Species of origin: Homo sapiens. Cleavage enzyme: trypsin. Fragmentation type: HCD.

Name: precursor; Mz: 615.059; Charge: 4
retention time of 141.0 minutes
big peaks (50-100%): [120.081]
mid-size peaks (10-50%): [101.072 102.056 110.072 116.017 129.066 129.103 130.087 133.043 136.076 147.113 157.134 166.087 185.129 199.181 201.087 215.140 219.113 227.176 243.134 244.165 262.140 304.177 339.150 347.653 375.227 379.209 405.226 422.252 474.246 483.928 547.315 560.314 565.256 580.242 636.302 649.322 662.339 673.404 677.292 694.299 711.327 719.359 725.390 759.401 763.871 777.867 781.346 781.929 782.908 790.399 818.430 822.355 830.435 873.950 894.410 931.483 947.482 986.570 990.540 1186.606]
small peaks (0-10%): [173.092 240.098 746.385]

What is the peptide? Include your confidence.
1. RFTC[+57.0215]EQALQHPWIAGDTALDK - 99%

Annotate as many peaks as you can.
ion	m/z
immonium Q	101.07
immonium E	102.06
immonium H	110.07
immonium F	120.08
int(AG)	129.07
y1-H2O	129.10
y1-NH3	130.09
immonium C(cam)	133.04
y1	147.11
int(AL-CO)	157.13
int(TA)	173.09
int(AL)	185.13
y2	262.14
b2	304.18
b5++	347.65
y3	375.23
int(LQH)	379.21
b3	405.23
y5	547.32
b4	565.26
b10++	636.30
y6	662.34
b5	694.30
y7	719.36
b12++	777.87
y14++	782.91
y8	790.40
y15++	818.43
b6	822.36
y16-NH3++	873.95
y11	1186.61

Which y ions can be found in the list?
y1, y2, y3, y5, y6, y7, y8, y11, y14 and y15.